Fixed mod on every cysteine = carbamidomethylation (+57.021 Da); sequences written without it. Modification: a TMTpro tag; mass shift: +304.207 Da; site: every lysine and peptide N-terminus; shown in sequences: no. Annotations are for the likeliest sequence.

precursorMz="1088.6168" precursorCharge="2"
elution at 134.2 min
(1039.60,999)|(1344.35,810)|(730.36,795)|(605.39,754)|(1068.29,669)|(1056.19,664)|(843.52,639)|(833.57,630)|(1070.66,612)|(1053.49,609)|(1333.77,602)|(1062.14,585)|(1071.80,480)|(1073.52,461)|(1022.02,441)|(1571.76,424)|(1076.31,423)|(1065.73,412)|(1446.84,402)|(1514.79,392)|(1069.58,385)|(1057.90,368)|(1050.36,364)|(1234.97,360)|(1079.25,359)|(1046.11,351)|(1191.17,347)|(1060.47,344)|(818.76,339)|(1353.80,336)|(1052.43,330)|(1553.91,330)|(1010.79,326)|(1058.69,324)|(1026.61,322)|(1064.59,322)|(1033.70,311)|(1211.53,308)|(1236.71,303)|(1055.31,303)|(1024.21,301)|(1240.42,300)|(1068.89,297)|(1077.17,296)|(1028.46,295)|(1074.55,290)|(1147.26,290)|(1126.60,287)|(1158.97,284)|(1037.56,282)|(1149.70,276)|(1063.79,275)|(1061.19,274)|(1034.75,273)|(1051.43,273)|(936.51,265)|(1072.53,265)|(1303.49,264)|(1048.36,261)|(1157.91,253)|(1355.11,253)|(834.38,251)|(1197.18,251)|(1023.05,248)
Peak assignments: none made
Proposed peptides: unassigned
Observed mass: 2175.219 Da

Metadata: The material is from Homo sapiens. Recorded for this sample: strain: HEK293A; material: cells; extract: streptavidin pulldown of biotinylated proteins; multiplexed conditions: Galphaq(Q209L)-TurboID, Galphaq(wild type)-TurboID, TurboID-CaaX control. The proteins underwent trypsin digestion. Spectra from Orbitrap Fusion, fragmentation method CID. Fragment m/z values are accurate only to about 0.5.